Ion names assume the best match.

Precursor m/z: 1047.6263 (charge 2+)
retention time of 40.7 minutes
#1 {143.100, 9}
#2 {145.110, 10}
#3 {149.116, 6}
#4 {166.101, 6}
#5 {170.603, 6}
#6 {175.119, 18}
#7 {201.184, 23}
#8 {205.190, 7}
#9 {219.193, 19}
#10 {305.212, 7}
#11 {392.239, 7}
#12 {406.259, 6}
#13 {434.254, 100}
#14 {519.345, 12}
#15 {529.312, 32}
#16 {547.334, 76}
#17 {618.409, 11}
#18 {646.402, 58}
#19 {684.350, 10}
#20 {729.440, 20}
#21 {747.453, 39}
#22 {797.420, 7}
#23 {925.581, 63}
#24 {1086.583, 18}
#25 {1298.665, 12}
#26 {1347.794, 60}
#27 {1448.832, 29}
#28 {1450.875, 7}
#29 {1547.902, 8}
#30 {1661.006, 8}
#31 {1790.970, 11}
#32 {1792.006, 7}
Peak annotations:
175.119,y1
305.212,whole tag
406.259,a1
434.254,b1
519.345,a2
529.312,y5
547.334,b2
618.409,a3
646.402,b3
729.440,b4-H2O
747.453,b4
925.581,y9
1347.794,y13
1448.832,y14
1547.902,y15
1661.006,y16
Candidates:
  (itraq8)-ELVTPPLDGLILPGVTR, 0.90
Calculated monoisotopic mass: 2093.2403 Da
Bonds covered: 7 of 16

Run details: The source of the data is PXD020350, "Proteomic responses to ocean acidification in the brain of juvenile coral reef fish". Material from Acanthochromis polyacanthus was analysed. The sample: material: whole brain; time: juvenile, 5 weeks old; extract: protein, tryptic peptides, SCX fractionated; mixed channels: control and elevated CO2 (short-term, long-term, inter-generational) for sensitive and tolerant parental phenotypes. Peptides were produced with trypsin as the protease. Instrument | Q Exactive HF.